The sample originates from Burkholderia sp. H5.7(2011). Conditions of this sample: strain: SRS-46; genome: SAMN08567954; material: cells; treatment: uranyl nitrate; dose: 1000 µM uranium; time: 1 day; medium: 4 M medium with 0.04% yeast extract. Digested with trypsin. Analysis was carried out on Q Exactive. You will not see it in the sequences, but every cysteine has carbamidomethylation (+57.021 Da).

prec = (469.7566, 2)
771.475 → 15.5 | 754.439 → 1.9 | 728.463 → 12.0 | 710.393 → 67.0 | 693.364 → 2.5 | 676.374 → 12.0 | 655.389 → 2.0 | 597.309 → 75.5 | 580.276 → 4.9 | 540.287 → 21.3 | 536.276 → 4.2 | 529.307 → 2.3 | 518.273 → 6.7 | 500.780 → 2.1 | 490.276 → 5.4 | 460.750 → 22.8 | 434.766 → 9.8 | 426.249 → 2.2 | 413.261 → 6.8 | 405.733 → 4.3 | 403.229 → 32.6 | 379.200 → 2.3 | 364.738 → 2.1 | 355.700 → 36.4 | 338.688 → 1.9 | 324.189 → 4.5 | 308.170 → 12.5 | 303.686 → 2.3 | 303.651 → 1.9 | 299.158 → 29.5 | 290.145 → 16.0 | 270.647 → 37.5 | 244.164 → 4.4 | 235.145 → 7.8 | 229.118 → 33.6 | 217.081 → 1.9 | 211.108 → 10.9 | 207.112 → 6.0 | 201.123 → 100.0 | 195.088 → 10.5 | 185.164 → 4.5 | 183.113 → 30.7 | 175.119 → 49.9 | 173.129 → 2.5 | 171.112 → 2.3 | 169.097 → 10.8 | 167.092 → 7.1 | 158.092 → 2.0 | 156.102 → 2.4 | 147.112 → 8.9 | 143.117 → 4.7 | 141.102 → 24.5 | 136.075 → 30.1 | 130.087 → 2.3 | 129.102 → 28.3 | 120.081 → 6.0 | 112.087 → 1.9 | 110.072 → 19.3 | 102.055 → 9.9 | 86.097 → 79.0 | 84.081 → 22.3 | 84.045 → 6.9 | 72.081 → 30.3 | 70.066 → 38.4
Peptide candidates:
1) EVLGHIDR: firm
Precursor mass error: +0.6 ppm
Share of listed intensity explained: 69%
Backbone bonds with an ion: 6 of 7
Observed mass: 937.499 Da
Order not fixed by the main ion series: E1-V2
Marked peaks: {"175.119": "y1", "290.145": "y2", "403.229": "y3", "540.287": "y4", "270.647": "y4 2+", "597.309": "y5", "299.158": "y5 2+", "710.393": "y6", "355.700": "y6 2+", "229.118": "b2", "536.276": "b5", "158.092": "y1-NH3", "693.364": "y6-NH3", "211.108": "b2-H2O", "324.189": "b3-H2O", "518.273": "b5-H2O", "102.055": "a1", "201.123": "a2", "460.750": "p-H2O 2+", "143.117": "internal-LG-CO", "167.092": "internal-GH-CO", "171.112": "internal-LG", "195.088": "internal-GH", "308.170": "internal-LGH", "72.081": "Imm-V", "84.045": "Imm-E-H2O", "86.097": "Imm-L/I", "110.072": "Imm-H", "112.087": "Imm-R-NH3"}